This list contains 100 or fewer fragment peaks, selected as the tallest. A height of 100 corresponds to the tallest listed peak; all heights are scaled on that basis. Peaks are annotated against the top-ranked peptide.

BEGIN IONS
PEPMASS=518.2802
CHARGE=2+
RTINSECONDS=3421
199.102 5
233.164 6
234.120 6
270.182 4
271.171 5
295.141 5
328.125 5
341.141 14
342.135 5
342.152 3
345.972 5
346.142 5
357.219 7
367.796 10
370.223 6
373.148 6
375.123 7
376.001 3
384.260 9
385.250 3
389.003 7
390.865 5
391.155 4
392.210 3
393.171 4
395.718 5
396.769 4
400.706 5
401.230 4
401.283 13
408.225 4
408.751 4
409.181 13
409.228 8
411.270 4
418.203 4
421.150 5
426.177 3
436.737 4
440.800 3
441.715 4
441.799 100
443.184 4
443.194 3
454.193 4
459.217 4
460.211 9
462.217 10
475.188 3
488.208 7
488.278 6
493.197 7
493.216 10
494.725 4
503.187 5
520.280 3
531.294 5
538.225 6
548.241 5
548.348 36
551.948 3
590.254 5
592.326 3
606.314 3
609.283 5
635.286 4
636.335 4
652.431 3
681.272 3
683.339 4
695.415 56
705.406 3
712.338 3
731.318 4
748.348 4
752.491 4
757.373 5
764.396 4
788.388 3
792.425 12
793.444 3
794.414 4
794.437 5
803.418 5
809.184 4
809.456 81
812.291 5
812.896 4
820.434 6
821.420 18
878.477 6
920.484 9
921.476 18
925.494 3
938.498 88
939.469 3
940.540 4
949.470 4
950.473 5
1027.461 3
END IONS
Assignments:
  401.283 y3
  548.348 y4
  695.415 y5
  809.456 y6
  938.498 y7
  341.141 b3
  488.208 b4
  271.171 y2-NH3
  384.260 y3-NH3
  792.425 y6-NH3
  920.484 y7-H2O
  921.476 y7-NH3
  460.211 a4
  295.141 FF internal
  373.148 ENF-H2O internal
  391.155 ENF internal
  408.225 FFL internal
  409.181 NFF internal
  538.225 ENFF internal
Proposed peptide: PENFFLLR
Estimated confidence: 99%
Elemental formula: C50H74N12O12
Calculated mass: 1034.5549 Da
Mass error: -8.7 ppm
Explained intensity: 45%
Backbone bonds with an ion: 5 of 7
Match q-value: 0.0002
Measured neutral mass: 1034.546 Da
Termini: one end was not made by the enzyme

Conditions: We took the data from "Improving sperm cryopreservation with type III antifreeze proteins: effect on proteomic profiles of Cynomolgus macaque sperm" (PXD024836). Sample conditions: organism: Macaca fascicularis; material: sperm. Protein digestion was performed with trypsin. Mass spectrometer used: timsTOF Pro.